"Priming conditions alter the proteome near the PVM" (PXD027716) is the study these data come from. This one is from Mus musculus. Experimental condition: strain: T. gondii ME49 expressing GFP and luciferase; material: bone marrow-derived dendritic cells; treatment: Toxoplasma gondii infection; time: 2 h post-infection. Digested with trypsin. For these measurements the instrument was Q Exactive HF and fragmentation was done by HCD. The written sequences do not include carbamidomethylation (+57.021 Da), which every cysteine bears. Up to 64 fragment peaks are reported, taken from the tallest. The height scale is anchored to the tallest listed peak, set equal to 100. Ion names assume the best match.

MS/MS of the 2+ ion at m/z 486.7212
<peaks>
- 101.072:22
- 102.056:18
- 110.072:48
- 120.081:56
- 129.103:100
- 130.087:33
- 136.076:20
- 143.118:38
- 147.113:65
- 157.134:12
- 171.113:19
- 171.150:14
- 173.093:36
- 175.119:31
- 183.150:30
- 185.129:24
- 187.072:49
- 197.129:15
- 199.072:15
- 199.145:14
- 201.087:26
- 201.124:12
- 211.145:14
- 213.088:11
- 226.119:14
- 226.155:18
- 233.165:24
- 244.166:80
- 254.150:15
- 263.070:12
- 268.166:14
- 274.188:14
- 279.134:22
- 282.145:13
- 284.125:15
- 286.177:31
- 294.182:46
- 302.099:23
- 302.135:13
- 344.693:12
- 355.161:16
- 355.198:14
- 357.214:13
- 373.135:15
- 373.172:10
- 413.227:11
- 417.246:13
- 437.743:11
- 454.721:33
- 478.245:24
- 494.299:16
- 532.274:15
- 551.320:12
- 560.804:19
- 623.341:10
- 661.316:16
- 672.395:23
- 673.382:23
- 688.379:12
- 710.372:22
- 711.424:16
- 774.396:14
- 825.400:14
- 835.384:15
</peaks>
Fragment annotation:
  147.113 y1 +K
  294.182 y2 +F
  494.299 y4 +SL
  623.341 y5 +E
  710.372 y6 +S
  825.400 y7 +D
  263.070 b2 +M[Oxidation]D
  129.103 y1-H2O
  130.087 y1-NH3
  199.072 b2-CH4SO
  454.721 prec-CH4SO^2
  102.056 immonium E
  120.081 immonium F
Sequence: M[Oxidation]DSESLFK, 0.99
Molecular formula: C41H65N9O16S
Calculated mass: 971.4270 Da
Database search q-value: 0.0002
Protein: Mannose-1-phosphate guanylyltransferase regulatory subunit alpha (Gmppa, Q922H4)
Taxon: Mus musculus
Measured neutral mass: 971.428 Da
Stretches of unproven order: S5-L6